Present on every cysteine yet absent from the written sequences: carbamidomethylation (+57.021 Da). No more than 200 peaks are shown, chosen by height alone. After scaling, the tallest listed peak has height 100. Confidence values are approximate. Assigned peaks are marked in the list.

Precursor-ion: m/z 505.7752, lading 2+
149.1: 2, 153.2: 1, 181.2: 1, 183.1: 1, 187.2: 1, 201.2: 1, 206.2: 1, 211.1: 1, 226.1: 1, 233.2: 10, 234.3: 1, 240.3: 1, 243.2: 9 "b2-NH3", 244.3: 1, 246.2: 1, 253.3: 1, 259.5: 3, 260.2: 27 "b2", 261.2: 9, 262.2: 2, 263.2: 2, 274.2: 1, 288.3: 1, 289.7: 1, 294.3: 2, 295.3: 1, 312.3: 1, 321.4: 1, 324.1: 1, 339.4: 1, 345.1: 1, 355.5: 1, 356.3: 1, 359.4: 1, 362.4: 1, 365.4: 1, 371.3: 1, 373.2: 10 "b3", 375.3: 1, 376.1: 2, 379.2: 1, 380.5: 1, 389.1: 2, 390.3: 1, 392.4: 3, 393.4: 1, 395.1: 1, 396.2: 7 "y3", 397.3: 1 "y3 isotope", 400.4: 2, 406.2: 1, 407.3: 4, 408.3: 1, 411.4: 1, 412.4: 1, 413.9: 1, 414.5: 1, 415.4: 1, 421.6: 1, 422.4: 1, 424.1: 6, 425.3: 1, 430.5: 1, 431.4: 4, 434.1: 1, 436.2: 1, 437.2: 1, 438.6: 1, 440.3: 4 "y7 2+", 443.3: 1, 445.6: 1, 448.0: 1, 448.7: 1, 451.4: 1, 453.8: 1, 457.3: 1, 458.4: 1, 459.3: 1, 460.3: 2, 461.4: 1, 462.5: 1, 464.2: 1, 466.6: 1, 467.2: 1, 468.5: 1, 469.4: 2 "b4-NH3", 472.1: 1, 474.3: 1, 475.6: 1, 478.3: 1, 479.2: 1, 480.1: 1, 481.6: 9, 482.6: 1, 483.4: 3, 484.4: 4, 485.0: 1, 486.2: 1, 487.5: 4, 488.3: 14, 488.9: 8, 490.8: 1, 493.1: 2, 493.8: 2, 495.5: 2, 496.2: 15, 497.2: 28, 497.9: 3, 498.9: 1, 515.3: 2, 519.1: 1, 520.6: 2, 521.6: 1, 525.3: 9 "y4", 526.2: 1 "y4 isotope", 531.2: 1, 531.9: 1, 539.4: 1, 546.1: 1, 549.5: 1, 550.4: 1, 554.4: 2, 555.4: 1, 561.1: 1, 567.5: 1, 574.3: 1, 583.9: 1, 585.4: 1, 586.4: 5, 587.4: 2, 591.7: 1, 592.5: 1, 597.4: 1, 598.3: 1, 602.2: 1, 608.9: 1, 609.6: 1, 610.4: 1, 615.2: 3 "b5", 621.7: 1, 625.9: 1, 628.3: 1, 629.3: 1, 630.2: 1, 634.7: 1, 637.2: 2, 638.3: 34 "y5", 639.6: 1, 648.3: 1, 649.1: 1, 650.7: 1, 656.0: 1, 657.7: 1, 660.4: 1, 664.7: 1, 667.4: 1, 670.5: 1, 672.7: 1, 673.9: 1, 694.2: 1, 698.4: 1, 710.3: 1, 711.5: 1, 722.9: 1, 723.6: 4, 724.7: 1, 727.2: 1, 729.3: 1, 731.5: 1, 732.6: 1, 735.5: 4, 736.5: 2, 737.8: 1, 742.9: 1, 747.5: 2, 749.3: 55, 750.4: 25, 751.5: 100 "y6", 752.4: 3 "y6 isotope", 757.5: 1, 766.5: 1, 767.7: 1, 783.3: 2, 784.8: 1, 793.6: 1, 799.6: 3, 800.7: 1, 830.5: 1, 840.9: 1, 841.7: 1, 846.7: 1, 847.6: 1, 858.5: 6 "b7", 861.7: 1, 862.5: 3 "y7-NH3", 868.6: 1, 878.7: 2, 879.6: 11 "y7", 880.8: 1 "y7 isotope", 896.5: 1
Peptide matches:
1) MQILEGWK(+6) (prob. 99%)
Modifications: a heavy SILAC label on K8
Elemental formula: C40[13C]6H73N11O12S
Calculated monoisotopic mass: 1009.5362 Da
Cleavages seen: 6 of 7
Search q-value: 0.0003
Source protein: NAD(P)H dehydrogenase [quinone] 1 (Nqo1, Q64669)
Species: Mus musculus
Order taken from the database: G6-W7

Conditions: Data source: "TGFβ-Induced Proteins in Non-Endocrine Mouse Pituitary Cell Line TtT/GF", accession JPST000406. The sample originates from Mus musculus. Conditions of this sample: strain: TtT/GF; material: cultured cells; silac mix: vehicle (light) and SB431542 TGFβ receptor I inhibitor (heavy); fraction: fraction 11. Digestion protease: trypsin. Instrument: LTQ Orbitrap. Fragment masses are of low resolution, good to about 0.5 m/z.